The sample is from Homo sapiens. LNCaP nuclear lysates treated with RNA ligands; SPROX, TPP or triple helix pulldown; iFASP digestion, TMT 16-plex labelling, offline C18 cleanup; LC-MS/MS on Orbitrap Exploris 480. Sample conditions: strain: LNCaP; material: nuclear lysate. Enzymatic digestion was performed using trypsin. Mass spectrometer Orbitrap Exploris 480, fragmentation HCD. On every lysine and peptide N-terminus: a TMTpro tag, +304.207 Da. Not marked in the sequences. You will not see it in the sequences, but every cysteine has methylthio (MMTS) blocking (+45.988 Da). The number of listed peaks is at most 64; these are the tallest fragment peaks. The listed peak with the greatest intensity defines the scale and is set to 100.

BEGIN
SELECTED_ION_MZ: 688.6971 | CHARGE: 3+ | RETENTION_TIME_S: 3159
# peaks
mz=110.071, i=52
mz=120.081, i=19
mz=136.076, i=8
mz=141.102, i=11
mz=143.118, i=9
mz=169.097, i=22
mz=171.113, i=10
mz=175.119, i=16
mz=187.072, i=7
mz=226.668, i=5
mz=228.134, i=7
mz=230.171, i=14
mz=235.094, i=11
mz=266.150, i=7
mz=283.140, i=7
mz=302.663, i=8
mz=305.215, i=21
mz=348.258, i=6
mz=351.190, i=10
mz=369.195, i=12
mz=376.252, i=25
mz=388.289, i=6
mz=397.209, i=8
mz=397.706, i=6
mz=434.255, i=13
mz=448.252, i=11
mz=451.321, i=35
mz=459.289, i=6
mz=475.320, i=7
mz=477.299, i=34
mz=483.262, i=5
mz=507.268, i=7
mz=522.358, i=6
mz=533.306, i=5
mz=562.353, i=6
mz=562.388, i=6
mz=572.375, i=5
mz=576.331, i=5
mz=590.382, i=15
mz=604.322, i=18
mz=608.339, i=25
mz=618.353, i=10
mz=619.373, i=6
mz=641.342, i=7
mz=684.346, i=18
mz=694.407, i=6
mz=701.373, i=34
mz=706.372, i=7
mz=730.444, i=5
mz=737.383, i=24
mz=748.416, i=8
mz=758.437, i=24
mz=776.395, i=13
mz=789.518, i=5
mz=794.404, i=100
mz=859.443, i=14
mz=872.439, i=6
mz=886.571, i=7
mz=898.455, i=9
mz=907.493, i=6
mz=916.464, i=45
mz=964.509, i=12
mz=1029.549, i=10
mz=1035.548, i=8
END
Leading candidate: ATMEGIGAIGGTPPAFNR [99%]
Modified residues: only the fixed ones; Chemical formula: C84[13C]7H147N23[15N]2O27S; Precursor error: -4.8 ppm; Share of listed intensity explained: 62%; Neutral mass: 2063.069 Da; Termini: one end was not made by the enzyme; Order not fixed by the main ion series: G11-T12, A15-N17
Assigned peaks:
m/z 120.081: imm. F
m/z 141.102: int. PA-CO
m/z 143.118: int. GI-CO
m/z 169.097: int. PA
m/z 171.113: int. GI
m/z 175.119: y1
m/z 187.072: int. EG
m/z 228.134: int. GIG
m/z 266.150: int. PPA
m/z 302.663: y5++
m/z 305.215: whole tag
m/z 348.258: a1
m/z 351.190: y6++
m/z 376.252: b1
m/z 459.289: b2-H2O
m/z 477.299: b2
m/z 507.268: y4
m/z 604.322: y5
m/z 608.339: b3
m/z 684.346: y6-NH3
m/z 701.373: y6
m/z 737.383: b4
m/z 776.395: b5-H2O
m/z 794.404: b5
m/z 859.443: y8
m/z 898.455: y9-H2O
m/z 907.493: b6
m/z 916.464: y9
m/z 964.509: b7
m/z 1029.549: y10
m/z 1035.548: b8